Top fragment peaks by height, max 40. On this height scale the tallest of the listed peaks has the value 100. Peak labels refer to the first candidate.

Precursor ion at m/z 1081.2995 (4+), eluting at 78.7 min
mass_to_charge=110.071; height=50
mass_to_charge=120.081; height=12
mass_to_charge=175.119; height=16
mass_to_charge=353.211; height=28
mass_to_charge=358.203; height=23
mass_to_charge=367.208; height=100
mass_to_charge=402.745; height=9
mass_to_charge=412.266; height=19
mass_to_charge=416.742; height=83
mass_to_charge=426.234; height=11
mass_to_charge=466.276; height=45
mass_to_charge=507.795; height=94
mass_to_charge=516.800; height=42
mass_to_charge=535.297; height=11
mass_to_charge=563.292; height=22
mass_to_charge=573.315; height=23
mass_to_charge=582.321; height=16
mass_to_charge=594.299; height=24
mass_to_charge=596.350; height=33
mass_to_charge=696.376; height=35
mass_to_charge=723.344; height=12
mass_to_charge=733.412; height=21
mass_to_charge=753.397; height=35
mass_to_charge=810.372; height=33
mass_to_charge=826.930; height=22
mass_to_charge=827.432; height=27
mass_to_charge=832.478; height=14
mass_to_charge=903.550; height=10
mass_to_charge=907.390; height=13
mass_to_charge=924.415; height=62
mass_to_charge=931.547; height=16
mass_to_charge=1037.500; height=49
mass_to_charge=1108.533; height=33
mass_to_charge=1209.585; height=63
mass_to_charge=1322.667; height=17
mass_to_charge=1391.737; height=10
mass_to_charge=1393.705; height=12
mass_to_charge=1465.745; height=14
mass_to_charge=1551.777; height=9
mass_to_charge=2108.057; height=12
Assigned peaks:
175.119: y1
594.299: y5
723.344: y6
810.372: y7
924.415: y8
1037.500: y9
1108.533: y10
1209.585: y11
1322.667: y12
1393.705: y13
1551.777: y15
2108.057: y20
412.266: b4
596.350: b6
733.412: b7
367.208: b7++
832.478: b8
416.742: b8++
931.547: b9
466.276: b9++
516.800: b10++
582.321: b11++
1391.737: b13
696.376: b13++
753.397: b14++
826.930: b15++
907.390: y8-NH3
358.203: b7-H2O++
507.795: b10-H2O++
573.315: b11-H2O++
903.550: a9
426.234: internal PTNL
563.292: internal PTNLH
110.071: imm. H
120.081: imm. F
827.432: b15++ isotope
Matches:
* RAALPSHVVTMLDNFPTNLHPMSQLSAAITALNSESNFAR: confident, 99%
Formula: C188H301N55O58S2; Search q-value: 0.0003; Source protein: Citrate synthase, mitochondrial (Cs, Q9CZU6); Residues: 144-183; Measured neutral mass: 4321.169 Da

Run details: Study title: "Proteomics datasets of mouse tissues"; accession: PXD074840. Organism of origin: Mus musculus. Conditions of this sample: strain: C57BL/6N; sex: male and female mixed in TMT set. Proteolytic enzyme: trypsin. The mass spectrometer used was Orbitrap Exploris 240, with HCD as the fragmentation method.